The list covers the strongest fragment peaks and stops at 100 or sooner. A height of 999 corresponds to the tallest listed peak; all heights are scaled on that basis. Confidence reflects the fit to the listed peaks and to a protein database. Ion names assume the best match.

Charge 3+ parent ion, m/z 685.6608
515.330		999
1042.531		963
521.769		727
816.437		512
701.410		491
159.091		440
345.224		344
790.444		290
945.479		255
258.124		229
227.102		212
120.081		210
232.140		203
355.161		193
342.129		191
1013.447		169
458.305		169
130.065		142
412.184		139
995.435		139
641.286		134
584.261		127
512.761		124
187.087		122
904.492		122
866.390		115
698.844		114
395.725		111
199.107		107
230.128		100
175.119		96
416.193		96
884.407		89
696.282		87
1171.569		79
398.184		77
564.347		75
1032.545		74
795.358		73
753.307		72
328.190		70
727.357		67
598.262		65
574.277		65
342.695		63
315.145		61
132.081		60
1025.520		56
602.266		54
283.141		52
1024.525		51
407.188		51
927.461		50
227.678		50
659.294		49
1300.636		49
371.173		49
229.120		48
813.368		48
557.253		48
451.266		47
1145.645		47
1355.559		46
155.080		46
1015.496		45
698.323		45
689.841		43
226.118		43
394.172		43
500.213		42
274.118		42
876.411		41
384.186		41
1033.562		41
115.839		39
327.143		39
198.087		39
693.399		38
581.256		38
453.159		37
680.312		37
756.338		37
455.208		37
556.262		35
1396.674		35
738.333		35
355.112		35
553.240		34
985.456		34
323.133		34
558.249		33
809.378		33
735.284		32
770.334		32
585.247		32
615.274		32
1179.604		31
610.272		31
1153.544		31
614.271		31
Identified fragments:
175.119	y(1)+ +R
232.140	y(2)+ +G
345.224	y(3)+ +L
458.305	y(4)+ +I
515.330	y(5)+ +G
701.410	y(6)+ +W
816.437	y(7)+ +D
945.479	y(8)+ +E
1042.531	y(9)+ +P
521.769	y(9)++
1171.569	y(10)+ +E
1396.674	y(13)+ +PGA
698.844	y(13)++
727.357	y(14)++ +G
258.124	b(2)+ +AW
315.145	b(3)+ +G
416.193	b(4)+ +T
602.266	b(5)+ +W
659.294	b(6)+ +G
756.338	b(7)+ +P
813.368	b(8)+ +G
884.407	b(9)+ +A
1013.447	b(10)+ +E
342.695	y(6)-NH3++
927.461	y(8)-H2O+
1024.525	y(9)-H2O+
512.761	y(9)-H2O++
689.841	y(13)-H2O++
398.184	b(4)-H2O+
584.261	b(5)-H2O+
641.286	b(6)-H2O+
738.333	b(7)-H2O+
795.358	b(8)-H2O+
866.390	b(9)-H2O+
995.435	b(10)-H2O+
230.128	a(2)+
574.277	a(5)+
985.456	a(10)+
155.080	internal GP
199.107	internal EP-CO
226.118	internal PGA
227.102	internal EP
283.141	internal GPGA
342.129	internal PED
355.161	internal PGAE
581.256	internal PGAEPE
159.091	imm W
1025.520	y(9)-H2O+ M+1
Match: AWGTWGPGAEPEDWGILGR [0.99]
Modifications: none | Molecular formula: C95H131N25O27 | Theoretical neutral mass: 2053.9646 Da | Mass error: -2.0 ppm | Explained intensity: 73% | Bonds covered: 17 of 18 | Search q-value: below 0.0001
Likely also present: LDVATDNFFQNPELYIR (3+), giving b(2)+ 229.120, y(3)+ 451.266, y(4)+ 564.347, y(6)+ 790.444, b(8)+ 876.411, y(7)+ 904.492, y(8)+ 1032.545

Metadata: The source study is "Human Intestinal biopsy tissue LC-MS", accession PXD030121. The material is from Homo sapiens. Conditions of this sample: material: colon biopsy tissue; clinical group: severe ulcerative colitis; treatment: none (no infliximab history). Proteolysis: trypsin. Acquisition details: instrument Orbitrap Exploris 480, fragmentation HCD.